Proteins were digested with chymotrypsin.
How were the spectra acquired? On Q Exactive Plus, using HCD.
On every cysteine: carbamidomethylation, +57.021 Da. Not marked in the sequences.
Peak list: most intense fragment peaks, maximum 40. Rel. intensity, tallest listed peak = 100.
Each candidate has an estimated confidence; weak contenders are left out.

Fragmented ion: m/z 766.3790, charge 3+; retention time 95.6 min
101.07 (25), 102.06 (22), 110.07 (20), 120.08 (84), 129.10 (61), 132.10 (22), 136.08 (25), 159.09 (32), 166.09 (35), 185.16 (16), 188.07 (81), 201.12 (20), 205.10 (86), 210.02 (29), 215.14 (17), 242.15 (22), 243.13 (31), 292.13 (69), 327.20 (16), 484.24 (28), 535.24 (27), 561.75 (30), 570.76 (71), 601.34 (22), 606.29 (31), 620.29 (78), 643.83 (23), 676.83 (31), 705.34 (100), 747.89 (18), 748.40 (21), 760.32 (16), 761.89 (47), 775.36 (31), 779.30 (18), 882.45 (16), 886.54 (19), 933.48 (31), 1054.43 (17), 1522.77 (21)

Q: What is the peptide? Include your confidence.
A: RVEMEDAHTAVIGLPSGLESW
Probability: 0.99

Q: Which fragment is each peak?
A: 102.06 [imm(E)]; 110.07 [imm(H)]; 120.08 [b(2)-NH3++]; 159.09 [imm(W)]; 205.10 [y(1)]; 215.14 [int(LE-CO)]; 243.13 [int(LE)]; 292.13 [y(2)]; 484.24 [int(PSGLE)]; 535.24 [b(9)++]; 561.75 [b(10)-H2O++]; 570.76 [b(10)++]; 620.29 [b(11)++]; 676.83 [b(12)++]; 705.34 [b(13)++]; 760.32 [b(6)]; 761.89 [b(14)++]; 775.36 [y(7)]; 882.45 [b(17)++]; 1522.77 [b(14)]

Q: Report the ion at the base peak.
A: At m/z 705.34 the ion is b(13)++, which denotes the first 13 residues (RVEMEDAHTAVIG), charge 2+.

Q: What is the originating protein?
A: Protein phosphatase 1A (PPM1A, P35813), residues 33 to 53.

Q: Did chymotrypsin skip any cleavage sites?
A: Cleavage was missed after L18, for a total of 1.

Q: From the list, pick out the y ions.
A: y1, y2 and y7.